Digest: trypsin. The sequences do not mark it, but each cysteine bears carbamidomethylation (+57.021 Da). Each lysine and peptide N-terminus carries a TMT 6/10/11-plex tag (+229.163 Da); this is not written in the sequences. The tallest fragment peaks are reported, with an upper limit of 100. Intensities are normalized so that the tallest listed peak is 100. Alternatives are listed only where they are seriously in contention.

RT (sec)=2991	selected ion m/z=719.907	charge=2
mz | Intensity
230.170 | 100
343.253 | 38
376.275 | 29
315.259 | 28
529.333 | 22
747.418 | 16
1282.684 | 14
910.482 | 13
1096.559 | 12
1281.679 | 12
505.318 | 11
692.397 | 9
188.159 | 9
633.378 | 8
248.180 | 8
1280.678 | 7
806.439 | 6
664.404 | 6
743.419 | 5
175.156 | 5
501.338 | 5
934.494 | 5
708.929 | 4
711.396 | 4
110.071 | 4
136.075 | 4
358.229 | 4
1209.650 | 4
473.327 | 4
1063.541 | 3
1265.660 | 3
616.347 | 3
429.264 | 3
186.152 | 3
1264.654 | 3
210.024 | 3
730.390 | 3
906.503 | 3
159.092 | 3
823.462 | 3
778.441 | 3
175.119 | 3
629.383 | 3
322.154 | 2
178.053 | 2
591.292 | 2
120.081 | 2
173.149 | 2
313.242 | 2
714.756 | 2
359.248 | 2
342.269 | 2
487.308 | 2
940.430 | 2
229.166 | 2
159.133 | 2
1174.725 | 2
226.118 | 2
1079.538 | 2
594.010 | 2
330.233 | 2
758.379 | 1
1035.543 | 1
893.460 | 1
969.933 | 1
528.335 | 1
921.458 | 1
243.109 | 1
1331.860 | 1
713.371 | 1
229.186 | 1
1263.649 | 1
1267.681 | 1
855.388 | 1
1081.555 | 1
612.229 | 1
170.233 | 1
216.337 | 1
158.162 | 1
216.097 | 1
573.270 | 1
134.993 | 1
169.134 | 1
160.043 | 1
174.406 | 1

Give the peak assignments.
136.075 immonium Y; 159.092 immonium W; 230.170 intact tag; 243.109 NQ internal; 315.259 a1; 343.253 b1; 359.248 y1-NH3; 376.275 y1; 487.308 y2-H2O; 501.338 a2; 505.318 y2; 529.333 b2; 616.347 y3-NH3; 633.378 y3; 664.404 a3; 692.397 b3; 711.396 precursor-NH3^2+; 730.390 y4-NH3; 747.418 y4; 778.441 a4; 806.439 b4; 893.460 y5-NH3; 906.503 a5; 910.482 y5; 934.494 b5; 1035.543 a6; 1063.541 b6; 1079.538 y6-NH3; 1096.559 y6

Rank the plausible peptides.
LWYNQEK - confident

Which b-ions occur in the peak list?
b1, b2, b3, b4, b5 and b6.

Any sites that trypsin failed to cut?
Missed cleavages: none.

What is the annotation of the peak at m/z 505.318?
The signal at m/z 505.318 corresponds to y2, namely the last 2 residues (EK), charge 1+.

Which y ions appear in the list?
y1, y2, y3, y4, y5 and y6.